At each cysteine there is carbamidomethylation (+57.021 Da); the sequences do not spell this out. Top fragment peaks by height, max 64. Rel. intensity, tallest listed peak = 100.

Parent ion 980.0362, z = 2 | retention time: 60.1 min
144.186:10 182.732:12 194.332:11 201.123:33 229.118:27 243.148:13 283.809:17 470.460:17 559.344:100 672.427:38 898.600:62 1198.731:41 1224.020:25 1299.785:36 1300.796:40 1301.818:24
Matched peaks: 559.344: y5, 672.427: y6, 898.600: y8, 1198.731: y11, 1299.785: y12, 229.118: b2, 201.123: a2, 1300.796: y12 iso1
Best candidate: DITGDGTTSNVLIIGELLK
Confidence in the match: 90%
Chemical formula: C85H147N21O31
Calculated mass: 1958.0572 Da
Intensity explained: 74%
Backbone bonds with an ion: 6 of 18
Protein match: T-complex protein 1 subunit zeta (CCT6A, P40227)
Position in protein: 86-104
Protein's organism: Homo sapiens
Measured neutral mass: 1958.058 Da
Stretches of unproven order: D1-I2, T3-T7, S9-V11, G15-K19

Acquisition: Origin (species): Homo sapiens. These are HCD spectra.